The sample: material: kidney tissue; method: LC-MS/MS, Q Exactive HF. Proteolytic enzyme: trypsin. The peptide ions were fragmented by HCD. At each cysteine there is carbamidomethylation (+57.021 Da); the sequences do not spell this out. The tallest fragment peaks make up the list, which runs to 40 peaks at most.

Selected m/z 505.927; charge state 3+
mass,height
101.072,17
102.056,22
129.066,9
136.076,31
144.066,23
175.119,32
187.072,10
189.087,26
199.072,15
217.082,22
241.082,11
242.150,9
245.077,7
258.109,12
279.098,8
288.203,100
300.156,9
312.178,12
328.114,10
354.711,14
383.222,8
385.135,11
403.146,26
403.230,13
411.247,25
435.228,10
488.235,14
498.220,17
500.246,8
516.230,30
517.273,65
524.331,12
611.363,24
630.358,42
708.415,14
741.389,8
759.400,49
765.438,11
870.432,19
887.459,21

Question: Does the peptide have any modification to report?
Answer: No reportable modification.

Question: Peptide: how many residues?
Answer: 13 residues.

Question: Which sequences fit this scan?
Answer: DTEGLIQEINDLR (confident)

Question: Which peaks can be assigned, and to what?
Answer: 101.072 (imm(Q)), 102.056 (imm(E)), 175.119 (y1), 187.072 (internal-EG), 189.087 (a2), 199.072 (b2-18), 217.082 (b2), 242.150 (internal-IQ), 258.109 (internal-QE), 288.203 (y2), 300.156 (internal-EGL), 328.114 (b3-18), 385.135 (b4-18), 403.146 (b4), 403.230 (y3), 435.228 (y7-18^2), 488.235 (a5), 498.220 (b5-18), 500.246 (precursor-17^3), 516.230 (b5), 517.273 (y4), 630.358 (y5), 741.389 (y6-18), 759.400 (y6), 870.432 (y7-17), 887.459 (y7)